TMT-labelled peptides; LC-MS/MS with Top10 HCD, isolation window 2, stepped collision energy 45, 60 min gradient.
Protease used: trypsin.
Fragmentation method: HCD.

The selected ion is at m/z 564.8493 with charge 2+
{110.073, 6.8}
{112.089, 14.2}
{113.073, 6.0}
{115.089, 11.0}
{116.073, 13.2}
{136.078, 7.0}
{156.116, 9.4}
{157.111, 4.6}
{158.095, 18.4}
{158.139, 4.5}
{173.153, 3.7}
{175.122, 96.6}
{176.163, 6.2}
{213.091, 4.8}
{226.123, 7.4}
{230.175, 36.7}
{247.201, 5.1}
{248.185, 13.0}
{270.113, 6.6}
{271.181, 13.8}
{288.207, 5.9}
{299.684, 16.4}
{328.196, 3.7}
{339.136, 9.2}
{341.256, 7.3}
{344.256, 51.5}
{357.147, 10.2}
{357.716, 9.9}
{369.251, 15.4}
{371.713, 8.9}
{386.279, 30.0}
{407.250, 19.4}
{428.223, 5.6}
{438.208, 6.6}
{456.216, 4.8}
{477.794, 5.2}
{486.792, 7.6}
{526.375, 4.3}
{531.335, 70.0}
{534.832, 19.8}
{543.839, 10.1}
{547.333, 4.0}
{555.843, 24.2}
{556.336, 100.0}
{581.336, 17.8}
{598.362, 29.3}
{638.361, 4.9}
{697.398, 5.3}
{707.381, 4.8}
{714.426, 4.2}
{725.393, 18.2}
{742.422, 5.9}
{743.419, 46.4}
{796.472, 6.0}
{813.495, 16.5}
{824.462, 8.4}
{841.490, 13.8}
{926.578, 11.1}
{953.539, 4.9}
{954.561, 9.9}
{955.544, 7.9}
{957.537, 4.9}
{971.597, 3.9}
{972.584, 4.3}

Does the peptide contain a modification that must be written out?
Yes, this peptide carries a TMT 6/10/11-plex tag on the N-terminus.

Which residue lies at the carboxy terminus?
Residue: arginine (R).

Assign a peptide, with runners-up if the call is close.
[+229.1629]-RPDGSVIR (prob. 90%)

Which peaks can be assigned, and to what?
112.089: imm. R-NH3; 157.111: y1-H2O; 158.095: y1-NH3; 175.122: y1; 213.091: int PD; 230.175: intact tag; 270.113: int PDG; 271.181: y2-NH3; 288.207: y2; 328.196: b4++; 357.147: int PDGS; 371.713: b5++; 386.279: b1; 456.216: int PDGSV; 477.794: b7++; 531.335: y5; 555.843: precursor-H2O++; 556.336: precursor-NH3++; 581.336: b3-NH3; 598.362: b3; 638.361: b4-NH3; 714.426: a5; 725.393: b5-NH3; 742.422: b5; 743.419: y7; 813.495: a6; 824.462: b6-NH3; 841.490: b6